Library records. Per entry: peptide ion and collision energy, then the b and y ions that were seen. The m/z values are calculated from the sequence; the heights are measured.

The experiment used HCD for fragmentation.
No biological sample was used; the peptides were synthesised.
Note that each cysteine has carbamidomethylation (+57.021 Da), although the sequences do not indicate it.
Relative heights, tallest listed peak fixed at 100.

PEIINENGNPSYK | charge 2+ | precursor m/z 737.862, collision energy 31
<peaks>
147.113 : 28 y1
227.103 : 100 b2
310.176 : 8 y2
340.187 : 61 b3
397.208 : 6 y3
453.271 : 7 b4
494.261 : 43 y4
608.304 : 4 y5
665.325 : 10 y6
779.368 : 12 y7
908.411 : 12 y8
1022.454 : 41 y9
1135.538 : 27 y10
1248.622 : 16 y11
</peaks>

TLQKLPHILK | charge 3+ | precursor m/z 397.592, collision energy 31
<peaks>
147.113 : 16 y1
187.144 : 100 y3++
215.139 : 11 b2
260.197 : 15 y2
304.200 : 4 y5++
373.281 : 10 y3
409.748 : 3 b7++
424.789 : 3 y7++
488.819 : 2 y8++
510.340 : 10 y4
545.361 : 2 y9++
584.377 : 3 b5
607.393 : 43 y5
720.477 : 13 y6
818.488 : 2 b7
848.572 : 5 y7
</peaks>

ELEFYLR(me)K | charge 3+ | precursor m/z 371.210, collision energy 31
<peaks>
147.113 : 9 y1
215.660 : 6 y3++
243.134 : 5 b2
297.192 : 42 y4++
317.230 : 29 y2
370.726 : 36 y5++
430.314 : 93 y3
435.248 : 5 y6++
593.377 : 100 y4
740.445 : 17 y5
869.488 : 3 y6
</peaks>

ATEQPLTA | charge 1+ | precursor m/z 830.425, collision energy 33
<peaks>
173.092 : 25 b2
191.103 : 34 y2
302.135 : 12 b3
304.187 : 8 y3
401.239 : 100 y4
430.193 : 19 b4
527.246 : 11 b5
529.298 : 9 y5
640.330 : 10 b6
741.378 : 5 b7
</peaks>

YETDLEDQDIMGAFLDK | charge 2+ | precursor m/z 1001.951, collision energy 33
<peaks>
147.113 : 13 y1
262.140 : 42 y2
293.113 : 100 b2
375.224 : 37 y3
394.161 : 14 b3
509.188 : 34 b4
522.292 : 60 y4
593.329 : 20 y5
622.272 : 12 b5
650.351 : 74 y6
751.314 : 7 b6
781.391 : 68 y7
866.341 : 4 b7
894.475 : 39 y8
1009.502 : 30 y9
1109.427 : 3 b9
1137.561 : 22 y10
1252.588 : 49 y11
1381.630 : 35 y12
1494.714 : 12 y13
1609.741 : 3 y14
1710.789 : 3 y15
</peaks>

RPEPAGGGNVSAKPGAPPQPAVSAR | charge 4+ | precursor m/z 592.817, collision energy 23
<peaks>
254.161 : 1 b2
300.677 : 37 y6++
333.188 : 2 y3
361.683 : 1 b8++
383.204 : 2 b3
413.233 : 1 y8++
418.704 : 13 b9++
432.257 : 5 y4
461.759 : 22 y9++
468.238 : 29 b10++
482.920 : 4 b16+++
503.294 : 2 y5
511.754 : 8 b11++
515.271 : 12 b17+++
547.273 : 2 b12++
547.622 : 3 b18+++
551.294 : 2 b5
574.315 : 3 y12++
590.308 : 5 b19+++
600.346 : 100 y6
608.315 : 1 b6
611.320 : 3 b13++
638.362 : 1 y13++
665.337 : 2 b7
673.881 : 3 y14++
717.397 : 20 y15++
722.358 : 3 b8
723.876 : 74 b16++
728.405 : 4 y7
766.931 : 2 y16++
772.402 : 5 b17++
825.458 : 6 y8
836.401 : 18 b9
884.958 : 31 b19++
935.469 : 4 b10
1022.501 : 2 b11
1093.538 : 4 b12
</peaks>

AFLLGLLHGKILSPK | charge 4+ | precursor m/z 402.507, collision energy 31
<peaks>
147.113 : 7 y1
219.113 : 27 b2
244.166 : 46 y2
331.198 : 19 y3
332.197 : 6 b3
371.745 : 1 y7++
388.248 : 3 y11+++
388.581 : 2 b11+++
425.943 : 2 y12+++
426.276 : 4 b12+++
440.274 : 54 y8++
444.282 : 6 y4
445.281 : 1 b4
496.816 : 23 y9++
553.358 : 8 y10++
557.366 : 7 y5
581.869 : 100 y11++
582.369 : 63 b11++
638.411 : 44 y12++
638.911 : 32 b12++
685.461 : 4 y6
694.953 : 2 y13++
742.482 : 31 y7
879.541 : 21 y8
992.625 : 4 y9
</peaks>

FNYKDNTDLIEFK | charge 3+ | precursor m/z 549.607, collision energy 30
<peaks>
147.113 : 28 y1
268.658 : 5 y4++
294.181 : 93 y2
325.200 : 6 y5++
391.677 : 2 b6++
423.224 : 52 y3
425.182 : 3 b3
442.201 : 6 b7++
499.714 : 7 b8++
536.308 : 100 y4
553.277 : 20 b4
556.256 : 6 b9++
611.819 : 8 y10++
649.392 : 76 y5
668.304 : 12 b5
693.351 : 3 y11++
750.372 : 12 y12++
750.854 : 11 b12++
764.419 : 68 y6
782.347 : 10 b6
865.467 : 12 y7
979.509 : 5 y8
998.421 : 13 b8
1094.536 : 10 y9
1111.505 : 3 b9
</peaks>